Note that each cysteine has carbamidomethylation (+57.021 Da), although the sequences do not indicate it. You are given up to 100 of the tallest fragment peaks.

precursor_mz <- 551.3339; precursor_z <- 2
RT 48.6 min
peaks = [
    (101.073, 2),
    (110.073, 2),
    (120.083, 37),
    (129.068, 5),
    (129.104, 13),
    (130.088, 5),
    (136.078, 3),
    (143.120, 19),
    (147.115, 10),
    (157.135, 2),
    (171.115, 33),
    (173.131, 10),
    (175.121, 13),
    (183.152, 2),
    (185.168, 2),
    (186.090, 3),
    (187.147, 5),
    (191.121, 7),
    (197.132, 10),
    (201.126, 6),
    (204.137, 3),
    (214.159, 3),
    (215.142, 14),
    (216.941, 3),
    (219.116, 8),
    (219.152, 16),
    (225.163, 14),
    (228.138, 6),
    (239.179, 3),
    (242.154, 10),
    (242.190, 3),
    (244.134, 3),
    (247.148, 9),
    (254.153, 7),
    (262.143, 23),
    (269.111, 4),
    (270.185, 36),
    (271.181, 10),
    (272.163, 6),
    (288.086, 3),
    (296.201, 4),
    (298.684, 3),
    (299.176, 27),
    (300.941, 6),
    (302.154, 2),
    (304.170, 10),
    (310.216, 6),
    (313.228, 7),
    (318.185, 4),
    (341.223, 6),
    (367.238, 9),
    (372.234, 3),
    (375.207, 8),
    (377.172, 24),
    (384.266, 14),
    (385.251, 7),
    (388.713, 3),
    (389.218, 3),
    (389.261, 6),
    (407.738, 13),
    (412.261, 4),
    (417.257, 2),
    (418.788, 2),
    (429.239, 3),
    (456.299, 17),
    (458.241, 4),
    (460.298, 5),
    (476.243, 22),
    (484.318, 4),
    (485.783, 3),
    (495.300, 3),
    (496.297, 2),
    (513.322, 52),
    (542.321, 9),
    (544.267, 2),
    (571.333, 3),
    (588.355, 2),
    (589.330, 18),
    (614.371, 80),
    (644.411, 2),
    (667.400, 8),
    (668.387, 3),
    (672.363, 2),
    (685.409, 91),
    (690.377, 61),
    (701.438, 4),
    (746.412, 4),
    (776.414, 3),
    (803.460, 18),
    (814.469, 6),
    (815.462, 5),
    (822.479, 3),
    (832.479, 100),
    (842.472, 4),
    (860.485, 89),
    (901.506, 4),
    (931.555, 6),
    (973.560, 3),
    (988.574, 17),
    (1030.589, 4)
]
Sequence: LGVFATGPAIR
Confidence: almost certain
PTMs: none
Elemental formula: C51H84N14O13
Calculated mass: 1100.6342 Da
Share of listed intensity explained: 54%
Backbone bonds with an ion: 8 of 10
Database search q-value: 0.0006
Order not shown by the fragments: P8-I10
What each peak is: 832.479 y8, 685.409 y7, 614.371 y6, 513.322 y5, 120.083 F immonium, 270.185 b3, 171.115 b2, 299.176 y6-NH3++, 143.120 a2, 456.299 y4, 988.574 y10, 219.152 internal-VF-CO, 175.121 y1, 407.738 y8-H2O++, 271.181 y2-NH3, 304.170 internal-GVF, 247.148 internal-VF, 219.116 internal-FA, 667.400 y7-H2O, 375.207 internal-GVFA, 191.121 internal-FA-CO, 814.469 y8-H2O, 931.555 y9, 389.261 a4, 318.185 internal-VFA, 571.333 b6-H2O, 485.783 y10-H2O++, 298.684 y6-H2O++, 242.190 a3, 668.387 y7-NH3, 496.297 y5-NH3, 417.257 b4
Probably mixed in: AGIGITLVDDK, charge 2, m/z 551.32; its peaks: 129.068 b2, 147.115 y1, 242.154 b3, 262.143 y2, 377.172 y3, 412.261 b5, 476.243 y4, 589.330 y5, 690.377 y6, 803.460 y7, 860.485 y8, 1030.589 y10

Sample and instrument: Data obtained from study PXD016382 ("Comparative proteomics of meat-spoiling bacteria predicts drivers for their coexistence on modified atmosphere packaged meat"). Conditions of this sample: material: bacterial cells; medium: meat simulation medium; time: exponential growth phase. Digest: trypsin. Mass spectrometer Q Exactive HF-X, fragmentation HCD.